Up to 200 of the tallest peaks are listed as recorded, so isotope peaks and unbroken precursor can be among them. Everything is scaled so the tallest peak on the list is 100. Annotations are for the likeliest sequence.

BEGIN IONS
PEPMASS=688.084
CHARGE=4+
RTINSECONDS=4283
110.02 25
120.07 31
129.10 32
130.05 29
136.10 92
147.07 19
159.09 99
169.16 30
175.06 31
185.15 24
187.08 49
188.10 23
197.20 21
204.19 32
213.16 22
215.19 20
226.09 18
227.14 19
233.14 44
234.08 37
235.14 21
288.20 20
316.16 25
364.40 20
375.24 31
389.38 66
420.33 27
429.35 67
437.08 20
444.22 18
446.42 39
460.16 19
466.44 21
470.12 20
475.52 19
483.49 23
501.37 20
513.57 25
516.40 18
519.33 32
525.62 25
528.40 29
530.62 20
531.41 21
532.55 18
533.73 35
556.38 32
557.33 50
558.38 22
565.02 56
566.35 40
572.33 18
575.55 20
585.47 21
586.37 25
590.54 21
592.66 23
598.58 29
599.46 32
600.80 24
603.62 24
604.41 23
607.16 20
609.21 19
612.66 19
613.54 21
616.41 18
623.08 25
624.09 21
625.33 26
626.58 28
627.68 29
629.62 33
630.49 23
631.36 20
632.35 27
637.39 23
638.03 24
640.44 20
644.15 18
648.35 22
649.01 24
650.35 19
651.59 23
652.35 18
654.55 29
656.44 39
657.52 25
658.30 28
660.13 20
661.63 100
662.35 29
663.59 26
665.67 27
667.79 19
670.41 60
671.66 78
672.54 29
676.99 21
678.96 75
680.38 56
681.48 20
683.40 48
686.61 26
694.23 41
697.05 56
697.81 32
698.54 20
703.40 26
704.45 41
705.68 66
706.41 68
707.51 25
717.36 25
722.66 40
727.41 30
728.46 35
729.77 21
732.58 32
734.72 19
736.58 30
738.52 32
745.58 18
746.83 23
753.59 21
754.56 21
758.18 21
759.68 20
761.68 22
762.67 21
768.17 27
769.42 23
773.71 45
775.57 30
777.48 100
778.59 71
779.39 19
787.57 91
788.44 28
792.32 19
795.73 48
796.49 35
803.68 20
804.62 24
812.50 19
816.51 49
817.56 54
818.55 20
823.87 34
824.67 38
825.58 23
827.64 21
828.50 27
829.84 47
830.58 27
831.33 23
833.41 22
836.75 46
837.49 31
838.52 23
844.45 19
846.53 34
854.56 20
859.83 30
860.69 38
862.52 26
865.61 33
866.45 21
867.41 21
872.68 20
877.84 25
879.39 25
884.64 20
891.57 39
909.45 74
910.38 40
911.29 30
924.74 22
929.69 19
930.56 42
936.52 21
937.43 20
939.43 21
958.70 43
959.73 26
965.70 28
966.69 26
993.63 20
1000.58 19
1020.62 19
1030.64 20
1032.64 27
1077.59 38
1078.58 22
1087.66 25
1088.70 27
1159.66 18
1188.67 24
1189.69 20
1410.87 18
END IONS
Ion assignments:
- 147.07: y1
- 680.38: y6
- 777.48: y7
- 891.57: y8
- 1020.62: y9
- 1077.59: y10
- 187.08: b2
- 288.20: b3
- 787.57: b14++
- 836.75: b15++
- 865.61: b16++
- 129.10: y1-H2O
- 159.09: a2
- 670.41: y12++ or b12++
- 705.68: y13++ or b13++
- 110.02: Imm-H
- 120.07: Imm-F
- 136.10: Imm-Y
- 681.48: y6 iso1
- 1078.58: y10 iso1
Candidates, best first:
#1 SVTEN[+0.9840]HHLIYGSAYVGENPDAFISK: 45%
#2 SVTEN[+0.9840]HHLIYGSAYVGENPDAFLSK: 45%
Observed mass: 2748.307 Da

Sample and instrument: Organism(s): Toxoplasma gondii. The protease here was trypsin. The peptides were measured on Orbitrap Eclipse. Expect fragment mass errors of up to 0.5 m/z.